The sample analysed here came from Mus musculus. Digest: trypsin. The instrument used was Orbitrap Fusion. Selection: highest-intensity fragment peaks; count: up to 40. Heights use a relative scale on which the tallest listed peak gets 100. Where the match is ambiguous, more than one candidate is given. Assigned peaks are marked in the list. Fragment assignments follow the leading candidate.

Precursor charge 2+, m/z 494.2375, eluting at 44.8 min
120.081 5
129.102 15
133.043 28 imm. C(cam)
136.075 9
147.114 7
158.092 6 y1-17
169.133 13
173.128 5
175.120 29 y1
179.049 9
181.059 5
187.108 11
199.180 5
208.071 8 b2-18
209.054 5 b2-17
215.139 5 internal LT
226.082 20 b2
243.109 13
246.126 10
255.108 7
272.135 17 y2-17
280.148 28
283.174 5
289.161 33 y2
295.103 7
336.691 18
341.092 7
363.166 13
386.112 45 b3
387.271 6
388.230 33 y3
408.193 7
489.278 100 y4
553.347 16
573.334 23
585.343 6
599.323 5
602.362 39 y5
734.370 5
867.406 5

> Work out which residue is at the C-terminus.
Arginine (R).

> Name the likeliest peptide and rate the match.
  (pyro)-QNC(cam)LTVNR: very strong

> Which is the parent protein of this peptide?
Voltage-dependent P/Q-type calcium channel subunit alpha-1A (Cacna1a, P97445), residues 71 to 78; it is shared, with other genes numbering 1.

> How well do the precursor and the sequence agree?
+0.1 ppm, based on a calculated m/z of 494.2375.